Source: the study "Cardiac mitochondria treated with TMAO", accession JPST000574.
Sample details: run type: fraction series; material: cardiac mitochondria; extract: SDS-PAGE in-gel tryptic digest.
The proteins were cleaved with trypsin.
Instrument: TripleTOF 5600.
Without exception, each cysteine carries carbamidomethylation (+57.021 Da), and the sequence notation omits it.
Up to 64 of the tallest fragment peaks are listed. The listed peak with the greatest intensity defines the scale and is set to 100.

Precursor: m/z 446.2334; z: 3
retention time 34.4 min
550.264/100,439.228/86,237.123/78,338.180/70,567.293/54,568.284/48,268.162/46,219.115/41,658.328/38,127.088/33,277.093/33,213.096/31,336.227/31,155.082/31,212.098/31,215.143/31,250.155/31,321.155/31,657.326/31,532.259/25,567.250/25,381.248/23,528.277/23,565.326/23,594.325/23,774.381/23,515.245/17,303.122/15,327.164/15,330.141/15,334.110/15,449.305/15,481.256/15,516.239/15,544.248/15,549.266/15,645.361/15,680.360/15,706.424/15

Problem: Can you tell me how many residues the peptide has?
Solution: The peptide is 11 residues long.

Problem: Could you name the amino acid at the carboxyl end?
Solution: Arginine (R)

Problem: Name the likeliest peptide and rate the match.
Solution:
* GPILM(ox)ELQTYR (secure, 99%)

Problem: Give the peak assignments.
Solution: {"a2": 127.088, "b2": 155.082, "b3-H2O": 250.155, "b3": 268.162, "y2-NH3": 321.155, "y2": 338.180, "b4": 381.248, "y3": 439.228, "b5": 528.277, "y4-H2O": 549.266, "y4-NH3": 550.264, "y4": 567.293, "b6": 657.326, "y5": 680.360}

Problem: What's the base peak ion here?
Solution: The signal at m/z 550.264 corresponds to y4-NH3, namely the last 4 residues (QTYR), charge 1+ after loss of ammonia.

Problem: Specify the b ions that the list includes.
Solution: b2, b3, b4, b5 and b6.

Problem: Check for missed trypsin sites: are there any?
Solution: None.

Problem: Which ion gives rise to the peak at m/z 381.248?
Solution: Ion b4 is the peak at m/z 381.248: the first 4 residues (GPIL), charge 1+.